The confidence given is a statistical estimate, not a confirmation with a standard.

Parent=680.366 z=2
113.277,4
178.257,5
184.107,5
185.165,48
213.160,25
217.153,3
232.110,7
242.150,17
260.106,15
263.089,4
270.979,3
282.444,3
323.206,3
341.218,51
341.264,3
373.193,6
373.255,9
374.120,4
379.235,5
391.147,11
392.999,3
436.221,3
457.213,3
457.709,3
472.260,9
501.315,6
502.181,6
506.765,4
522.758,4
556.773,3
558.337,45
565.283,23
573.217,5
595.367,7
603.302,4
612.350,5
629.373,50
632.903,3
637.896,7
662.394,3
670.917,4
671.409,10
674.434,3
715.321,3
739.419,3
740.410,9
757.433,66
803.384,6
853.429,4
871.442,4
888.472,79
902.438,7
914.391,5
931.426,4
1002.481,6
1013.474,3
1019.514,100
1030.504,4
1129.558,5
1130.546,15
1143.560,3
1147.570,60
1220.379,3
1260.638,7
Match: VLQMMQAGQRVV
Posterior probability: 99%
Could also be: none
Modified residues: none
Elemental formula: C57H102N18O16S2
Calculated monoisotopic mass: 1358.7163 Da
Share of listed intensity explained: 78%
Backbone bonds with an ion: 9 of 11
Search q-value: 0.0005
From protein: Lon protease homolog, mitochondrial (LONP1, P36776)
Protein positions: 314-325
Species: Homo sapiens
Order not shown by the fragments: V1-L2
Marked peaks:
185.165	a2
213.160	b2
217.153	y2
232.110	internal QM-CO
242.150	internal LQ
260.106	internal QM
263.089	internal MM
323.206	b3-H2O
341.218	b3
373.193	internal LQM
373.255	y3
391.147	internal QMM
436.221	y8-NH3++
472.260	b4
501.315	y4
558.337	y5
603.302	b5
612.350	y6-NH3
629.373	y6
740.410	y7-NH3
757.433	y7
871.442	y8-NH3
888.472	y8
1002.481	y9-NH3
1019.514	y9
1130.546	y10-NH3
1147.570	y10

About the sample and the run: Source organism: Homo sapiens. Sample details: clinical group: acute myeloid leukemia; extract: HLA-bound peptides (immunoprecipitation). No protease step here; the peptides were measured undigested. Precursor fragmentation: HCD.